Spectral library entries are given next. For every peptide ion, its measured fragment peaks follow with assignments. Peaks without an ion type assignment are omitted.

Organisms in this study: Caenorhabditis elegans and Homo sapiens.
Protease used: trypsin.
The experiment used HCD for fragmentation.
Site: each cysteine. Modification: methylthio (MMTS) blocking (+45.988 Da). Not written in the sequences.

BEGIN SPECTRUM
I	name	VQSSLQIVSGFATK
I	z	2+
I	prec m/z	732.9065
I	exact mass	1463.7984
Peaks
MZ 228.13 INT 100 (b2) / MZ 1237.68 INT 77 (y12) / MZ 610.32 INT 71 (y6) / MZ 709.39 INT 61 (y7) / MZ 822.47 INT 50 (y8)
MZ 211.11 INT 44 (b2-NH3) / MZ 950.53 INT 38 (y9) / MZ 523.29 INT 29 (y5) / MZ 1063.62 INT 23 (y10) / MZ 319.20 INT 22 (y3)
MZ 416.21 INT 20 (internal QSSL) / MZ 242.15 INT 20 (internal LQ) / MZ 1150.64 INT 20 (y11) / MZ 933.51 INT 20 (y9-NH3) / MZ 315.17 INT 18 (b3)
MZ 129.10 INT 17 (y1-H2O) / MZ 466.27 INT 17 (y4) / MZ 248.16 INT 15 (y2) / MZ 216.10 INT 14 (internal QS) / MZ 120.08 INT 14 (imm F)
MZ 363.17 INT 13 (internal SGFA) / MZ 147.11 INT 12 (y1) / MZ 384.19 INT 11 (b4-H2O) / MZ 200.14 INT 10 (a2) / MZ 329.18 INT 9 (internal SLQ)
MZ 297.16 INT 9 (b3-H2O) / MZ 130.09 INT 5 (y1-NH3)
END SPECTRUM
Posterior probability: 99%

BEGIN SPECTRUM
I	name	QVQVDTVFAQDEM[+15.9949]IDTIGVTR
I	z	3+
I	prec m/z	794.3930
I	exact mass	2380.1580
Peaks
MZ 761.41 INT 100 (y7) / MZ 120.08 INT 99 (imm F) / MZ 432.26 INT 84 (y4) / MZ 646.39 INT 72 (y6) / MZ 339.17 INT 48 (b3-NH3)
MZ 874.50 INT 43 (y8) / MZ 200.14 INT 39 (a2) / MZ 276.17 INT 37 (y2) / MZ 752.39 INT 34 (b7-H2O) / MZ 228.13 INT 30 (b2)
MZ 1201.61 INT 29 (y11-CH4SO) / MZ 770.40 INT 26 (b7) / MZ 957.53 INT 24 (y9-CH4SO) / MZ 545.34 INT 24 (y5) / MZ 1021.53 INT 23 (y9)
MZ 175.12 INT 23 (y1) / MZ 356.19 INT 21 (b3) / MZ 1086.58 INT 21 (y10-CH4SO) / MZ 671.34 INT 20 (b6) / MZ 244.09 INT 19 (internal QD)
MZ 1265.61 INT 19 (y11) / MZ 653.32 INT 19 (b6-H2O) / MZ 315.13 INT 17 (internal AQD) / MZ 392.11 INT 17 (internal DEM[+15.9949]) / MZ 298.14 INT 16 (internal VDT-H2O)
MZ 200.10 INT 15 (internal AQ) / MZ 438.23 INT 14 (b4-NH3) / MZ 219.11 INT 13 (internal FA) / MZ 347.17 INT 12 (internal FAQ) / MZ 1150.57 INT 11 (y10)
MZ 211.11 INT 11 (b2-NH3) / MZ 316.15 INT 11 (internal VDT) / MZ 375.23 INT 11 (y3)
END SPECTRUM
Posterior probability: 99%

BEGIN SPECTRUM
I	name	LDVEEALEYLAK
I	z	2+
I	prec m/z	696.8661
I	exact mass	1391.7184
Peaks
MZ 229.12 INT 100 (b2) / MZ 201.12 INT 55 (a2) / MZ 807.46 INT 45 (y7) / MZ 936.50 INT 38 (y8) / MZ 1065.54 INT 36 (y9)
MZ 494.30 INT 34 (y4) / MZ 218.15 INT 30 (y2) / MZ 623.34 INT 28 (y5) / MZ 331.23 INT 23 (y3) / MZ 736.42 INT 20 (y6)
END SPECTRUM
Posterior probability: 99%